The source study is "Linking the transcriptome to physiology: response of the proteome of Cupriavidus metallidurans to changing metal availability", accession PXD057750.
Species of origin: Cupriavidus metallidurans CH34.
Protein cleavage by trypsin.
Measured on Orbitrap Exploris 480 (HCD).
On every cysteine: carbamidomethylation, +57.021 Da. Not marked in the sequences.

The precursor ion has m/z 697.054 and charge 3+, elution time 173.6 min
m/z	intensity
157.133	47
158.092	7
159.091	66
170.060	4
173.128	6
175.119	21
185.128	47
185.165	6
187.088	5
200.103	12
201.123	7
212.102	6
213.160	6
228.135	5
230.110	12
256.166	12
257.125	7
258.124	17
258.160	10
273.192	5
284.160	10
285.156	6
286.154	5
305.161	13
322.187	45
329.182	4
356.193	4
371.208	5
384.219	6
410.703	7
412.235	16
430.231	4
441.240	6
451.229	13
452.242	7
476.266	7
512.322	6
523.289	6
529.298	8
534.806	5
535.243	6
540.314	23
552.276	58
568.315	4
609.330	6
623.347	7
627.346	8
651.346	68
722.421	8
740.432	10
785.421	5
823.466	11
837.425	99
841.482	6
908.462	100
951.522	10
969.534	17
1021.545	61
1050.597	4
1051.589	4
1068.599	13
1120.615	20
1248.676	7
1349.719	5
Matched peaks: 157.133 [a2], 158.092 [y1-NH3], 159.091 [W immonium], 173.128 [internal-SL-CO], 175.119 [y1], 185.128 [b2], 185.165 [internal-VL-CO], 200.103 [internal-AQ], 201.123 [internal-SL], 213.160 [internal-VL], 228.135 [internal-QV], 256.166 [b3], 257.125 [internal-AQG], 258.124 [internal-AW], 258.160 [internal-WV-CO], 285.156 [internal-QGV], 286.154 [internal-WV], 305.161 [y2-NH3], 322.187 [y2], 329.182 [internal-TQV], 356.193 [internal-AQGV], 371.208 [internal-LAW], 384.219 [b4], 410.703 [y6-NH3++], 430.231 [internal-SLTQ], 441.240 [b5], 451.229 [y3], 512.322 [a6], 523.289 [b6-NH3], 540.314 [b6], 552.276 [y4], 609.330 [b7-H2O], 627.346 [b7], 651.346 [y5], 722.421 [b8-H2O], 740.432 [b8], 823.466 [b9-H2O], 837.425 [y6], 841.482 [b9], 908.462 [y7], 951.522 [b10-H2O], 969.534 [b10], 1021.545 [y8], 1050.597 [b11-H2O], 1068.599 [b11], 1120.615 [y9], 1248.676 [y10], 1349.719 [y11]
Putative peptide: ALAQGVSLTQVLAWVTEFR, 99%
Modified residues: none | Cleavages seen: 17 of 18 | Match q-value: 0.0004 | Taxon: Cupriavidus metallidurans | Order not fixed by the main ion series: A1-L2